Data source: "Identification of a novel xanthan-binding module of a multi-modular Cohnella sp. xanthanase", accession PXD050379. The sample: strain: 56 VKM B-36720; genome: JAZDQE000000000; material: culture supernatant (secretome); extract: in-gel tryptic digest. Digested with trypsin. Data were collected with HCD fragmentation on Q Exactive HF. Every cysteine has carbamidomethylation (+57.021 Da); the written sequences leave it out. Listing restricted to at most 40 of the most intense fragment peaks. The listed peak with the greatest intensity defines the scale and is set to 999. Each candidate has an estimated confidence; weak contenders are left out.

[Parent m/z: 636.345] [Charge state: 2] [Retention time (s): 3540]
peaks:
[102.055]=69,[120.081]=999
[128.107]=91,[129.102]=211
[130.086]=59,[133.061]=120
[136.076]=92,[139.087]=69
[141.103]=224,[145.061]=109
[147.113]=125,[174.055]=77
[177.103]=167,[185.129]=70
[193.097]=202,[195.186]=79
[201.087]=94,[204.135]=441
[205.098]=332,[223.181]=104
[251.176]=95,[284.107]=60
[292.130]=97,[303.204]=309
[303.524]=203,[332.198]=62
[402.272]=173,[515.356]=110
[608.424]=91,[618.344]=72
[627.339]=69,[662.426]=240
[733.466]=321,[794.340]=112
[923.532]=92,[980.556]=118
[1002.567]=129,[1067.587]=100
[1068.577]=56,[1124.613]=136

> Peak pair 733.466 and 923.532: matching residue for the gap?
The interval measures 190.066 and matches tryptophan (W) with oxidation to kynurenine, residue mass 190.074.

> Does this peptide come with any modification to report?
Yes (oxidation to kynurenine on W5).

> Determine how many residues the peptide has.
12 residues in total.

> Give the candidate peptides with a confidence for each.
FGSGW(kyn)AFLVVGK
Confidence in the match: 90%

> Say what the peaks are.
120.08  Imm-F
129.10  y1-H2O
130.09  y1-NH3
145.06  int GS
147.11  y1
177.10  a2
204.14  y2
205.10  b2
292.13  b3
303.20  y3
332.20  int AFL
402.27  y4
515.36  y5
627.34  precursor-H2O(2+)
662.43  y6
733.47  y7
923.53  y8
980.56  y9
1067.59  y10
1124.61  y11